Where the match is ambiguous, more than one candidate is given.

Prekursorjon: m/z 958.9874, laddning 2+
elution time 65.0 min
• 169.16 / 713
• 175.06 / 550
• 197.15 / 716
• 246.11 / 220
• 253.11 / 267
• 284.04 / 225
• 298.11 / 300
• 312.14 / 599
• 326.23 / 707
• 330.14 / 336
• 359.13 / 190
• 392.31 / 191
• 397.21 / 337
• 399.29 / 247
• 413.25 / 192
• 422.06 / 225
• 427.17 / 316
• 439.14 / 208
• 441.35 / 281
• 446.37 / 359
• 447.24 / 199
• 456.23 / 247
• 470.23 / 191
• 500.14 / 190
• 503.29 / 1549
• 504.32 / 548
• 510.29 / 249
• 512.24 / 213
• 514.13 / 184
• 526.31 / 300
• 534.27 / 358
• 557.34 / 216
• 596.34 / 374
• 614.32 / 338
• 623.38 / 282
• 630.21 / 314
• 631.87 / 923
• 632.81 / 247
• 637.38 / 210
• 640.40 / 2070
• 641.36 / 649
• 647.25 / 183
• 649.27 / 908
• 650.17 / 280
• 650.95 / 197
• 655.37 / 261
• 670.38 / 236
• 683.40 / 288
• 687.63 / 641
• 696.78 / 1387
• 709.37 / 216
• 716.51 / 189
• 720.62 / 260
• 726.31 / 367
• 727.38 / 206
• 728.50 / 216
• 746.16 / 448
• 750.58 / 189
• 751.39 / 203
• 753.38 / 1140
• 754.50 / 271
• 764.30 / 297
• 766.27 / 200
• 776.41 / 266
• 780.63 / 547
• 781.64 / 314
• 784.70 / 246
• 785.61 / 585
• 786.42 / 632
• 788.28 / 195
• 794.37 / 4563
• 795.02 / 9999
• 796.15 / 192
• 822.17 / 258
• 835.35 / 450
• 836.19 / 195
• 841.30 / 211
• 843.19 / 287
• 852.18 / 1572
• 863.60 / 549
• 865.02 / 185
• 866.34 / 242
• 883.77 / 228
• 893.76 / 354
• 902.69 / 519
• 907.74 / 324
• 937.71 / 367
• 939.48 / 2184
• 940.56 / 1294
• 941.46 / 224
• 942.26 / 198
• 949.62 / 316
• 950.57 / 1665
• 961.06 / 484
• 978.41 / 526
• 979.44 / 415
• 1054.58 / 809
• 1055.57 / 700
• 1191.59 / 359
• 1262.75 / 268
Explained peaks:
y1+: 175.06
y2+: 246.11
y4+: 446.37
y5+: 503.29
y6+: 640.40
y7+: 753.38
y8+: 939.48
y9+: 1054.58
y10+: 1191.59
y10++: 596.34
y11++: 631.87
y12++: 696.78
y14++: 794.37
y15++: 852.18
b3+: 330.14
b4+: 427.17
b5+: 526.31
b6+: 655.37
b7+: 726.31
b9+: 978.41
b2-H2O+: 197.15
b3-H2O+: 312.14
b6-H2O+: 637.38
a4+: 399.29
y5+ 13C: 504.32
y6+ 13C: 641.36
b7+ 13C: 727.38
y7+ 13C: 754.50
y8+ 13C: 940.56
b9+ 13C: 979.44
Peptide: LTDPVEAHDWLHGSLAR (confidence 0.99)
PTMs: none | Monoisotopic mass: 1915.9541 Da | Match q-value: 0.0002 | Residues whose order the peaks leave open: L1-T2, S14-L15

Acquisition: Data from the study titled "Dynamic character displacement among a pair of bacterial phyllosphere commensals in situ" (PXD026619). Species listed for the study: Rhizobium sp. Leaf68 and Sphingomonas sp. Leaf257. The proteins were cleaved with trypsin. Instrument: Orbitrap Fusion, HCD. Fragments were measured at unit resolution, so match them within 0.5 m/z.